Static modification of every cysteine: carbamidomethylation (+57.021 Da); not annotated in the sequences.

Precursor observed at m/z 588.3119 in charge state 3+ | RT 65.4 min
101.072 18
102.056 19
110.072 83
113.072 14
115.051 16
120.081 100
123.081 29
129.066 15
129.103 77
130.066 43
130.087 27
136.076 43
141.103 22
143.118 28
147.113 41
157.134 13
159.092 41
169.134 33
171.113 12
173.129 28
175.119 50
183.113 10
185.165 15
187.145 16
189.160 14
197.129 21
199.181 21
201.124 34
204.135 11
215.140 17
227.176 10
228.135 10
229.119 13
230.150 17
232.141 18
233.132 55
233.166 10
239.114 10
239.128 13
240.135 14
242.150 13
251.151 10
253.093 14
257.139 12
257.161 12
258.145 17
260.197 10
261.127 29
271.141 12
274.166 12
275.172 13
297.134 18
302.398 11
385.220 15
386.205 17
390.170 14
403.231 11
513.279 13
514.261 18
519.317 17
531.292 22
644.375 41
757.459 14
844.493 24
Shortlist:
- M(ox)LETK(gg)WSLLQQQK - near certain, 99%
Modified residues: oxidation on M1 and a diglycine remnant of ubiquitin on K5 | Calculated mass: 1761.9084 Da | Bond coverage: 9 of 12 | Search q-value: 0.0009 | Taxon: Homo sapiens | Observed mass: 1761.914 Da | Residues whose order the peaks leave open: M1-L2, T4-W6
Peak assignments:
m/z 101.072: Imm-Q
m/z 102.056: Imm-E
m/z 129.103: y1-H2O
m/z 130.087: y1-NH3
m/z 147.113: y1
m/z 159.092: Imm-W
m/z 197.129: b2-CH4SO
m/z 233.132: a2
m/z 257.161: y2-H2O
m/z 258.145: y2-NH3
m/z 261.127: b2
m/z 275.172: y2
m/z 385.220: y3-H2O
m/z 386.205: y3-NH3
m/z 390.170: b3
m/z 403.231: y3
m/z 513.279: y4-H2O
m/z 514.261: y4-NH3
m/z 531.292: y4
m/z 644.375: y5
m/z 757.459: y6
m/z 844.493: y7

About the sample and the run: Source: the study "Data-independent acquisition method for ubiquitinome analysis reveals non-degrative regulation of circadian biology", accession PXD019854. Source organism: Homo sapiens. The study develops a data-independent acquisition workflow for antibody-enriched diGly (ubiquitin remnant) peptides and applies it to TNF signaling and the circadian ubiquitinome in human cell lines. Sample details: strain: U2OS; material: cells; treatment: MG132 (proteasome inhibitor); dose: 10 µM; time: 4 h; medium: DMEM with 10% fetal bovine serum; extract: diGly (K-ε-GG) antibody enrichment; fraction: pool P1. Protease used: trypsin. The instrument in this experiment was Q Exactive; ions were fragmented by HCD.